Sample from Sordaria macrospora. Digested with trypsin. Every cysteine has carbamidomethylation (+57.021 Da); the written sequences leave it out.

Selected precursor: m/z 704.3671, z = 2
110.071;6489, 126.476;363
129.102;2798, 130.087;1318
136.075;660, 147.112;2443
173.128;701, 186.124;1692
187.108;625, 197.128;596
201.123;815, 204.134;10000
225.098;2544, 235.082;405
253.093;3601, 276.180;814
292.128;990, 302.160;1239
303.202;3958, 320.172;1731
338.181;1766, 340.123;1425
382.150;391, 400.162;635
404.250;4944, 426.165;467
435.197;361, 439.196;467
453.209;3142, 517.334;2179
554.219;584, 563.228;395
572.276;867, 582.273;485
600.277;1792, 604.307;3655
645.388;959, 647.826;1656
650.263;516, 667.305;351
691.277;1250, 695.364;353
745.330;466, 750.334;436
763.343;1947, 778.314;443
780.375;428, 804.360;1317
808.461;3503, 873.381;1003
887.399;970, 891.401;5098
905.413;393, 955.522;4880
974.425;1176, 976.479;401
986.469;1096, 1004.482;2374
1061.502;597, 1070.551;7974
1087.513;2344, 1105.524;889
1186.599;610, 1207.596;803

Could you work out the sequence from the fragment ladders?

Charge 2+ and m/z 704.3671 put the neutral mass of the precursor at 1406.720 Da.

y ions read from the C-terminal end; the starting point is water plus a proton (19.018):
y1 147.112: +128.094 = K
y2 204.134: +57.022 = G
y3 303.202: +99.068 = V
y4 404.250: +101.048 = T
y5 517.334: +113.084 = L/I
y6 645.388: +128.054 = Q
y7 808.461: +163.073 = Y
y8 955.522: +147.061 = F
y9 1070.551: +115.029 = D
How far from the last y ion to MH+? 337.18 = a stretch of undetermined residues

b ions, from the N-terminus, starting at a proton (1.007):
b2 201.123: +200.116 = tentatively L/I + S, or T + V, order unknown
b3 338.181: +137.058 = H
b4 453.209: +115.028 = D
b5 600.277: +147.068 = F
b6 763.343: +163.066 = Y
b7 891.401: +128.058 = Q
b8 1004.482: +113.081 = L/I
b9 1105.524: +101.042 = T
Mass difference, last b ion to MH+ minus H2O: 284.19 = tentatively K + R, order unknown

These steps get as far as <gap 200.116>HDFYQLTVGK, leaving the gaps open. Mass does not tell L from I, so L stands for either.

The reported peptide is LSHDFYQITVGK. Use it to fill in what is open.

200.116 = LS (calculated 200.116)
Calculated mass 1406.719 Da; observed 1406.720 Da.

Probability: 99%
Ions assigned: 110.071 = H immonium, 129.102 = y1-H2O, 130.087 = y1-NH3, 136.075 = Y immonium, 147.112 = y1, 173.128 = a2, 186.124 = y2-H2O, 187.108 = y2-NH3, 201.123 = b2, 204.134 = y2, 225.098 = internal SH, 253.093 = internal HD, 292.128 = internal YQ, 303.202 = y3, 320.172 = b3-H2O, 338.181 = b3, 340.123 = internal SHD, 400.162 = internal HDF, 404.250 = y4, 426.165 = internal DFY, 435.197 = b4-H2O, 439.196 = internal FYQ, 453.209 = b4, 517.334 = y5, 563.228 = internal HDFY, 600.277 = b5, 604.307 = y10²⁺, 645.388 = y6, 647.826 = y11²⁺, 695.364 = precursor-H2O²⁺, 745.330 = b6-H2O, 763.343 = b6, 808.461 = y7, 873.381 = b7-H2O, 891.401 = b7, 955.522 = y8, 986.469 = b8-H2O, 1004.482 = b8, 1070.551 = y9, 1087.513 = b9-H2O, 1105.524 = b9